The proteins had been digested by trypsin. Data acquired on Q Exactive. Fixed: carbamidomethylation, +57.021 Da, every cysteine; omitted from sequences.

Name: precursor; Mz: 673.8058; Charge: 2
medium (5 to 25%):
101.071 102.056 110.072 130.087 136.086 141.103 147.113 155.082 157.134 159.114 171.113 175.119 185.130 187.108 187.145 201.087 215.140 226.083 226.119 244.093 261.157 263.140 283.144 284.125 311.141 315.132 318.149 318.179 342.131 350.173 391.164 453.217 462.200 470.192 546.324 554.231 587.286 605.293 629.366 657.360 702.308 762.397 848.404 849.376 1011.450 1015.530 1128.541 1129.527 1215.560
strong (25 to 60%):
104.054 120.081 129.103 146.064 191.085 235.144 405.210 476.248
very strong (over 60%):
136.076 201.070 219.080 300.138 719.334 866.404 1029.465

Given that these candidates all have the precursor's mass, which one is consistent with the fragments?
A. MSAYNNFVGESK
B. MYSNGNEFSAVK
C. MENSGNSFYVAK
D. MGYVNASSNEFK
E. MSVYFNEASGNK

Answer: E

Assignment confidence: 99%
Identified fragments:
ion	m/z
Imm-E	102.056
Imm-M	104.054
Imm-F	120.081
y1-18	129.103
y1-17	130.087
Imm-Y	136.076
y1	147.113
SV-28 internal	159.114
SV internal	187.108
a2	191.085
b2-18	201.070
EA internal	201.087
b2	219.080
NE-18 internal	226.083
VY-28 internal	235.144
NE internal	244.093
y2	261.157
VY internal	263.140
YF-28 internal	283.144
b3-18	300.138
YF internal	311.141
NEA internal	315.132
b3	318.149
y3	318.179
SVY internal	350.173
FNE internal	391.164
y4	405.210
FNEA internal	462.200
y5	476.248
y6-18	587.286
y6	605.293
y7-17	702.308
y7	719.334
y8-17	849.376
y8	866.404
y9-18	1011.450
y9	1029.465
y10	1128.541
y11	1215.560